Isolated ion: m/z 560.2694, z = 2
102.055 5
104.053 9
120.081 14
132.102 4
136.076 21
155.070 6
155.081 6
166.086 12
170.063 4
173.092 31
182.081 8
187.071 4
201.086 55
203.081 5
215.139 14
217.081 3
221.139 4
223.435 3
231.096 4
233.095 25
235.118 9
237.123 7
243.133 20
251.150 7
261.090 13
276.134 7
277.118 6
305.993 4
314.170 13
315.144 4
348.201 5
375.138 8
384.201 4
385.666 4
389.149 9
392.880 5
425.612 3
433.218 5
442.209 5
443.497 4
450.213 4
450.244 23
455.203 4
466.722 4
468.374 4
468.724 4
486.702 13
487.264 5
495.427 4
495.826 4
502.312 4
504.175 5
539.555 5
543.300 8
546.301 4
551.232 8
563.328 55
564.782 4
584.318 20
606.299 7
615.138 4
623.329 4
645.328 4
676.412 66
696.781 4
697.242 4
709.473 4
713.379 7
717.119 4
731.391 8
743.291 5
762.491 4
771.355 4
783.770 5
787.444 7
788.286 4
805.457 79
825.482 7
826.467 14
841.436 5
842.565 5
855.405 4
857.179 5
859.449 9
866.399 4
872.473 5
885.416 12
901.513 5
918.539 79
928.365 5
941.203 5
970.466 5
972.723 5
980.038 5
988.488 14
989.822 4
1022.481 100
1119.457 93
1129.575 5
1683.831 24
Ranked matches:
1. MEQFPHLAF: 0.90
Modified residues: none; Calculated mass: 1118.5219 Da; Precursor error: +2.1 ppm; Explained intensity: 13%; Cleavages seen: 8 of 8; Protein: Cation-dependent mannose-6-phosphate receptor (M6PR, P20645); Location: 220-228; Residues whose order the peaks leave open: none
What each peak is: imm E (102.055); imm M (104.053); imm F (120.081); y(1) (166.086); a(2) (233.095); y(2) (237.123); b(2) (261.090); b(6) 2+ (385.666); b(3) (389.149); b(7) 2+ (442.209); b(8)-H2O 2+ (468.724); y(4) (487.264); y(5) (584.318); y(6) (731.391); y(7) (859.449); y(8) (988.488)
Probably co-isolated: AELELLRQF, 2+, precursor 559.82. Ions: b(2) (201.086); b(3) (314.170); y(3) (450.244); y(4) (563.328); y(5) (676.412); y(6) (805.457); b(7) (825.482); y(7) (918.539)

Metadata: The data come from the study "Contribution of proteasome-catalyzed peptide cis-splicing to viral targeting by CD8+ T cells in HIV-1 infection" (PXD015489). The sample was taken from Homo sapiens. Conditions of this sample: strain: C8166; material: T cell line cells; treatment: HIV-1 IIIB infection; extract: HLA class I-bound peptides (W6/32 immunoprecipitation). Was there a digestion step? No, the peptides were measured without protease treatment. Acquired on Orbitrap Fusion Lumos.